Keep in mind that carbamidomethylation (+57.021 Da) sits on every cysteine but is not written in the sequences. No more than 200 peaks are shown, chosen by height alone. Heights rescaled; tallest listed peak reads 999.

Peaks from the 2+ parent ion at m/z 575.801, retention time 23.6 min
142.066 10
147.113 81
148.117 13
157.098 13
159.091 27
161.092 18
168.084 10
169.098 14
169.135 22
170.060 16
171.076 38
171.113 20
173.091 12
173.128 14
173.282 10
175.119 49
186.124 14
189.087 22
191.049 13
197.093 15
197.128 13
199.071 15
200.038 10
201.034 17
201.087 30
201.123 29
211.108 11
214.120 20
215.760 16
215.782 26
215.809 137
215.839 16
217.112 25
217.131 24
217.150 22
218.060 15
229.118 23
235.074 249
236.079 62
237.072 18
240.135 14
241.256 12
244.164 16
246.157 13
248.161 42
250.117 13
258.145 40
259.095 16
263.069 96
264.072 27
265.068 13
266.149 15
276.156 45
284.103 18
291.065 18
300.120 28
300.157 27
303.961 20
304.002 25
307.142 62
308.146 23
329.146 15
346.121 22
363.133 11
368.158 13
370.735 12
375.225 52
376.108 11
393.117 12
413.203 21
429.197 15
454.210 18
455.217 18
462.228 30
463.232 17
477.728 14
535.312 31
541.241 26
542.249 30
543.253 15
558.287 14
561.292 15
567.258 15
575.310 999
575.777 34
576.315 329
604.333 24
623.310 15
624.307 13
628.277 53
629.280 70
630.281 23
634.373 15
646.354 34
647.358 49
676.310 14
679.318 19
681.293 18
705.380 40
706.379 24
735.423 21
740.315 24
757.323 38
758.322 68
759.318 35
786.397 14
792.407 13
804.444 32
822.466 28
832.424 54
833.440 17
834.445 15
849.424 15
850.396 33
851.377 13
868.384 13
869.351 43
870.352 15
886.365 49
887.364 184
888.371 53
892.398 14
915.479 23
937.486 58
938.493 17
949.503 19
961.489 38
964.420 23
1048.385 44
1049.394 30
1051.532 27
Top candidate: VNDSTVSTVTK, probable, 90%
Modifications: none; Formula: C47H83N13O20; Calculated monoisotopic mass: 1149.5877 Da; Backbone bonds with an ion: 8 of 10; Protein: SAMD9 protein (SAMD9, A7E380); Residues: 117-127; Taxon: Bos taurus; Precursor neutral mass: 1149.587 Da; Residues whose order the peaks leave open: S7-V9
Marked peaks:
147.113 → y1
248.161 → y2
535.312 → y5
634.373 → y6
735.423 → y7
822.466 → y8
937.486 → y9
1051.532 → y10
214.120 → b2
329.146 → b3
804.444 → y8-H2O
197.093 → b2-NH3
186.124 → a2
148.117 → y1 M+1
938.493 → y9 M+1

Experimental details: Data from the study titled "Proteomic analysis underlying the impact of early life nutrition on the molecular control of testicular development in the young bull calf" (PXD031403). The biological source of the sample is Bos taurus. Proteins were subjected to digestion with trypsin. These are HCD spectra acquired on Q Exactive.